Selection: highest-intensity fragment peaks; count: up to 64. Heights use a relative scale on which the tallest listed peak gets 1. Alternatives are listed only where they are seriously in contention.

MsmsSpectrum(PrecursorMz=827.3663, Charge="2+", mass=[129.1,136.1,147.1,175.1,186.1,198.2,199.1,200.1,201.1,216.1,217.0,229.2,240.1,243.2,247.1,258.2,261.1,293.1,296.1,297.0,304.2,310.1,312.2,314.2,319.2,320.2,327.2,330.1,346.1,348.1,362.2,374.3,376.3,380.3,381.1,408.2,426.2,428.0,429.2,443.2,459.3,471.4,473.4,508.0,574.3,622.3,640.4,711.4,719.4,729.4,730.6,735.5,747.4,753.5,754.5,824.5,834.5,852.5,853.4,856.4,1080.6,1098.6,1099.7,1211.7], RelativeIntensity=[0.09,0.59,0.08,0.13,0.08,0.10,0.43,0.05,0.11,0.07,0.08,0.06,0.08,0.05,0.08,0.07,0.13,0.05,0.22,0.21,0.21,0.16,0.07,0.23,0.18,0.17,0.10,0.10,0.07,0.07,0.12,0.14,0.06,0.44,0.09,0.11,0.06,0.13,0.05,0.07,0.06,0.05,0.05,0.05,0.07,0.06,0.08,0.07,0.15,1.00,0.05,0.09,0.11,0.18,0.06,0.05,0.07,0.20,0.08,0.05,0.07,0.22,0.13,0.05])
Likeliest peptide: EIHPYLVMDLEQS[Phospho]
Assignment confidence: 99%
PTMs: phosphorylation on S13
Molecular formula: C70H109N16O26PS
Monoisotopic mass: 1652.7157 Da
Error: +1.4 ppm
Cleavages seen: 9 of 12
Organism: Mus musculus
Precursor neutral mass: 1652.718 Da
Stretches of unproven order: E1-I2, P4-Y5, M8-D9
Identified fragments:
- immonium Y, 136.1
- y1, 186.1
- y2-98, 216.1
- b2, 243.2
- y2-18, 296.1
- y2, 314.2
- b3-18, 362.2
- b3, 380.3
- b3 iso1, 381.1
- y3-17, 426.2
- y3, 443.2
- b4-18, 459.3
- b5-18, 622.3
- b5, 640.4
- b6-18, 735.5
- b6, 753.5
- b6 iso1, 754.5
- a7, 824.5
- b7-18, 834.5
- b7, 852.5
- b7 iso1, 853.4
- b9-18, 1080.6
- b9, 1098.6
- b9 iso1, 1099.7
- b10, 1211.7

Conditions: The sample was prepared from Mus musculus. Mass spectrometer: Orbitrap Fusion Lumos. Expect fragment mass errors of up to 0.5 m/z.